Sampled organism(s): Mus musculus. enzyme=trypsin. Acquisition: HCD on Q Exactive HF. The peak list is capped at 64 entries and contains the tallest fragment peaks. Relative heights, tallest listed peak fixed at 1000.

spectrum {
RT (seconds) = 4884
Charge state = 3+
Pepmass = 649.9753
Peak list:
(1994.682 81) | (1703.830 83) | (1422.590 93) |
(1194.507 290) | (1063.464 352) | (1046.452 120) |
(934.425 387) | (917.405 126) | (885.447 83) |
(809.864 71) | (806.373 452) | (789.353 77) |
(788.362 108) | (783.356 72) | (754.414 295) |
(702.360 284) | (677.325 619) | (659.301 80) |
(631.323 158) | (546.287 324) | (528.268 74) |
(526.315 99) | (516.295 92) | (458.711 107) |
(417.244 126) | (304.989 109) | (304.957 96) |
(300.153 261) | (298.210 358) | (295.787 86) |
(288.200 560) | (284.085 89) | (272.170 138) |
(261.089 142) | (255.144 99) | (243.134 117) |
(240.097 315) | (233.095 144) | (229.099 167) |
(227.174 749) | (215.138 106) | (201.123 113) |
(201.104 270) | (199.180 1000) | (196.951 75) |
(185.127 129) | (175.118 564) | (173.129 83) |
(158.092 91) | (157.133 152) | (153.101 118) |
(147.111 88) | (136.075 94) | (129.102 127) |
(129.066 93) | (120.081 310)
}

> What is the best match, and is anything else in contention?
LLALDPMMEQEMEEIR (99%)

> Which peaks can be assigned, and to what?
| m/z | ion |
|---|---|
| 175.12 | y1 |
| 288.20 | y2 |
| 417.24 | y3 |
| 546.29 | y4 |
| 677.33 | y5 |
| 806.37 | y6 |
| 934.43 | y7 |
| 1063.46 | y8 |
| 1194.51 | y9 |
| 1422.59 | y11 |
| 227.17 | b2 |
| 298.21 | b3 |
| 526.32 | b5 |
| 754.41 | b7 |
| 885.45 | b8 |
| 158.09 | y1-NH3 |
| 528.27 | y4-H2O |
| 788.36 | y6-H2O |
| 789.35 | y6-NH3 |
| 917.41 | y7-NH3 |
| 458.71 | y7-H2O^2 |
| 1046.45 | y8-NH3 |
| 199.18 | a2 |
| 157.13 | internal-LA-CO |
| 185.13 | internal-LA |
| 201.10 | internal-PM-CO |
| 215.14 | internal-EI-CO |
| 229.10 | internal-PM |
| 233.10 | internal-ME-CO |
| 243.13 | internal-EI |
| 261.09 | internal-ME |
| 300.15 | internal-ALD |

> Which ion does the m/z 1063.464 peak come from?
At m/z 1063.464: y8, corresponding to the last 8 residues (EQEMEEIR), charge 1+.